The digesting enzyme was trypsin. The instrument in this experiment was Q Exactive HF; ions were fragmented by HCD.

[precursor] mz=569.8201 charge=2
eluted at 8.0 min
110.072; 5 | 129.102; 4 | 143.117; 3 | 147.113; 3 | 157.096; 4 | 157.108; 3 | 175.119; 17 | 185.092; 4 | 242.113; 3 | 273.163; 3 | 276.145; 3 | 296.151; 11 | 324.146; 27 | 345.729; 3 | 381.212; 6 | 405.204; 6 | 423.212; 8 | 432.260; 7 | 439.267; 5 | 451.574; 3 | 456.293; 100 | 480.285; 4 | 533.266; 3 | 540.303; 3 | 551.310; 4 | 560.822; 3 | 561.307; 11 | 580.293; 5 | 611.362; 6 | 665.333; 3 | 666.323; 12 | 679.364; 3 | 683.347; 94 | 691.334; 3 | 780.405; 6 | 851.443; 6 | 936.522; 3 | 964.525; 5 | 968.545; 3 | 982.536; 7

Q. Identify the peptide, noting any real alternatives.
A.
  RPNSIDPALR - 99%

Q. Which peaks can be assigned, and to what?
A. 157.108 = y_1-H2O, 175.119 = y_1, 439.267 = y_4-NH3, 456.293 = y_4, 560.822 = precursor-H2O++, 561.307 = precursor-NH3++, 665.333 = b_6-H2O, 666.323 = b_6-NH3, 683.347 = b_6, 780.405 = b_7, 851.443 = b_8, 964.525 = b_9, 982.536 = y_9